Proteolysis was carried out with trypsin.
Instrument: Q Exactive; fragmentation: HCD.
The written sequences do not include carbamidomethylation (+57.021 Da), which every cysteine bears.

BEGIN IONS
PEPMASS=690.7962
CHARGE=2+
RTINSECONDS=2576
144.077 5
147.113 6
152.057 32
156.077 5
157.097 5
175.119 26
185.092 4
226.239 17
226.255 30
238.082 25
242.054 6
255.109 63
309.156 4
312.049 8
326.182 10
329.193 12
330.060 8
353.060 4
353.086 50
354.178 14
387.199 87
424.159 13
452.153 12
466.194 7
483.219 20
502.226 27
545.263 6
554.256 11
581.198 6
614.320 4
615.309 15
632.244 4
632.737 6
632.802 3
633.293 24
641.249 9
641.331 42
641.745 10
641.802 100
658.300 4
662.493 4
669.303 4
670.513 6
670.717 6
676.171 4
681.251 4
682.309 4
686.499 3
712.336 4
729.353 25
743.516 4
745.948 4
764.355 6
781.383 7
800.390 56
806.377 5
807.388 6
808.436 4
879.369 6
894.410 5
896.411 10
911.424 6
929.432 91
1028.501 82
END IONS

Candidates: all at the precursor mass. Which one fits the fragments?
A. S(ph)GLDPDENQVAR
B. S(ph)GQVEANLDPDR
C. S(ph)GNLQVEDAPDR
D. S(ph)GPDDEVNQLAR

B, S(ph)GQVEANLDPDR. Matched b and y ions: 1 for A, 12 for B, 4 for C and 1 for D.

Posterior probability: 0.99
Interpreted peaks: y1+ = 175.12; b3-H3PO4+ = 255.11; b3+ = 353.09; b4-H3PO4+ = 354.18; y3+ = 387.20; a4+ = 424.16; b4+ = 452.15; b5-H3PO4+ = 483.22; y4+ = 502.23; b6-H3PO4+ = 554.26; b5+ = 581.20; y5+ = 615.31; p-H3PO4++ = 641.80; y6+ = 729.35; b8-H3PO4+ = 781.38; y7+ = 800.39; b8+ = 879.37; b9-H3PO4+ = 896.41; y8-H2O+ = 911.42; y8+ = 929.43; y9+ = 1028.50